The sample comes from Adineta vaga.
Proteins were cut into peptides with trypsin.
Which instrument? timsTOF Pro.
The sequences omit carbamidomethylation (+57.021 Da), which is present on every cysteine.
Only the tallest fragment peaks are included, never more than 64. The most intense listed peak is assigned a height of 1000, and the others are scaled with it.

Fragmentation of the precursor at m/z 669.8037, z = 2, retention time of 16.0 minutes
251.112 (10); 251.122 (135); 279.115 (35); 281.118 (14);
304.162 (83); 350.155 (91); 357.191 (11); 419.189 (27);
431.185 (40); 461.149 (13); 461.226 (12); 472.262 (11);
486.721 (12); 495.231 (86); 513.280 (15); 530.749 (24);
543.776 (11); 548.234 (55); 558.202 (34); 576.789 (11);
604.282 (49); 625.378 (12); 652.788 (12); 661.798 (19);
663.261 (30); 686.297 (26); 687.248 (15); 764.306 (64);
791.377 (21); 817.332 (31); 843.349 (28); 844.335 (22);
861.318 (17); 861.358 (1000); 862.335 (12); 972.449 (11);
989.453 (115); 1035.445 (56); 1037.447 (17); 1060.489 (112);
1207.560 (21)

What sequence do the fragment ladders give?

With m/z 669.8037 and charge 2+, the precursor has a neutral mass of 1337.593 Da.

y-ion series, C-terminus onward, starting at 19.018 (water plus a proton):
y2 304.162: +285.144 = tentatively E + R, or V + W, order unknown
y3 419.189: +115.027 = D
y4 548.234: +129.045 = E
y5 663.261: +115.027 = D
y6 764.306: +101.045 = T
y7 861.358: +97.052 = P
y8 989.453: +128.095 = K
y9 1060.489: +71.036 = A
y10 1207.560: +147.071 = F
Last y ion to MH+: 131.04 = M

b series read N-terminus first; origin at a proton (1.007):
b2 279.115: +278.108 = tentatively D + Y, or F + M, order unknown
b3 350.155: +71.040 = A
b? 791.377: +441.222 = residues left unassigned
b? 1035.445: +244.068 = tentatively D + E, order unknown
MH+ - H2O - last b ion: 285.14 = tentatively E + R, or V + W, order unknown

Reading, N- to C-terminus: MFAKPTDED[285.144 Da] (unresolved stretches are given as masses).

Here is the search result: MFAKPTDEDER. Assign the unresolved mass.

ER accounts for the 285.144 gap (calc. 285.144).
Peptide mass: 1337.592 Da (calculated).

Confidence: 99%
Fragment annotation: 304.16 = y2, 419.19 = y3, 548.23 = y4, 663.26 = y5, 764.31 = y6, 861.36 = y7, 431.19 = y7++, 989.45 = y8, 495.23 = y8++, 1060.49 = y9, 530.75 = y9++, 1207.56 = y10, 604.28 = y10++, 279.12 = b2, 350.16 = b3, 791.38 = b7, 1035.45 = b9, 843.35 = y7-H2O, 844.34 = y7-NH3, 486.72 = y8-NH3++, 461.23 = b4-NH3, 251.12 = a2, 461.15 = internal TDED, 558.20 = internal PTDED, 687.25 = internal PTDEDE